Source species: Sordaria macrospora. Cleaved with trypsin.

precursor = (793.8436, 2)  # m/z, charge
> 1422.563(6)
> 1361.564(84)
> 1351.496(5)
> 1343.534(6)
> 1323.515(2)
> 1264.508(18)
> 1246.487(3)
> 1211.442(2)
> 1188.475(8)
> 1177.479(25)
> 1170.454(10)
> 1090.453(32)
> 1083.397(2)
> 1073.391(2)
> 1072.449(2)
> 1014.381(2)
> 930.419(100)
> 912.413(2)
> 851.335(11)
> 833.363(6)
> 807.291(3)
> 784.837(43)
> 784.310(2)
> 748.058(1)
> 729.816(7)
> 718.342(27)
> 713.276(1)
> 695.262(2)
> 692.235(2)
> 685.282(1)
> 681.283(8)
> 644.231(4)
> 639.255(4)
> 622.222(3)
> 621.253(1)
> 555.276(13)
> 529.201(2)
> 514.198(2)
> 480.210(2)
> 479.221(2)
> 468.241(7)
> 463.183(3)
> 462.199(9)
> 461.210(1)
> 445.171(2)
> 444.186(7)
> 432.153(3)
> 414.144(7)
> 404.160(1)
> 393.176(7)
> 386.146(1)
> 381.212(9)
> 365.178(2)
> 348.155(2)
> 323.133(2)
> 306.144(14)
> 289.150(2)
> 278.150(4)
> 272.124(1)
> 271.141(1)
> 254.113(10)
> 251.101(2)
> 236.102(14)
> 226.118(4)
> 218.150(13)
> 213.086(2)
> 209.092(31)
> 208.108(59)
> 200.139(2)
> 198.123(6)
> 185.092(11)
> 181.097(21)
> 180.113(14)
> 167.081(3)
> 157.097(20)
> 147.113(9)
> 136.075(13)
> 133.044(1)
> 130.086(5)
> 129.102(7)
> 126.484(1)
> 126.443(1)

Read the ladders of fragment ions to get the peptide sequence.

With a charge of 2+, the precursor at m/z 793.8436 amounts to 1585.673 Da as a neutral molecule.

The y-ion series, read from the C-terminus, with a start of 19.018 (water plus a proton):
y1 147.113: +128.095 = K
y2 218.150: +71.037 = A
y3 381.212: +163.062 = Y
y4 468.241: +87.029 = S
y5 555.276: +87.035 = S
y6 718.342: +163.066 = Y
y7 833.363: +115.021 = D
y8 930.419: +97.056 = P
y9 1090.453: +160.034 = C(+57.02)
y10 1177.479: +87.026 = S
y11 1264.508: +87.029 = S
y12 1361.564: +97.056 = P
From the last y ion to the whole peptide (MH+): 225.12 = maybe P + Q; order not shown

Together the steps give {225.12}PSSC[Carbamidomethyl]PDYSSYAK, with each open stretch written as its mass.

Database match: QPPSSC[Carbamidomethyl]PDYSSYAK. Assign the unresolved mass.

QP accounts for the 225.12 gap (calc. 225.111).
The whole peptide comes to 1585.672 Da, against 1585.673 measured.

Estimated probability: 99%
Labelled peaks: 930.419 (y8); 1361.564 (y12); 208.108 (b2-H2O); 784.837 (p-H2O^2); 1090.453 (y9); 209.092 (b2-NH3); 718.342 (y6); 1177.479 (y10); 157.097 (PS-CO internal); 1264.508 (y11); 306.144 (b3-NH3); 555.276 (y5); 218.150 (y2); 136.075 (imm(Y)); 185.092 (PS internal); 851.335 (b8-H2O); 254.113 (PSS-H2O internal); 147.113 (y1); 381.212 (y3); 681.283 (y12^2); 468.241 (y4); 729.816 (y13^2); 393.176 (b4-NH3); 129.102 (y1-H2O); 198.123 (a2); 1422.563 (b13-H2O); 833.363 (y7); 130.086 (y1-NH3); 639.255 (b6-H2O); 226.118 (b2); 644.231 (PSSC[Carbamidomethyl]PD internal); 167.081 (PS-H2O internal); 463.183 (PDYS internal); 432.153 (PSSC[Carbamidomethyl] internal); 912.413 (y8-H2O); 251.101 (YS internal); 213.086 (PD internal); 200.139 (y2-H2O); 479.221 (b5-H2O); 480.210 (b5-NH3); 133.044 (imm(C(cam))); 713.276 (PDYSSY internal); 272.124 (PSS internal)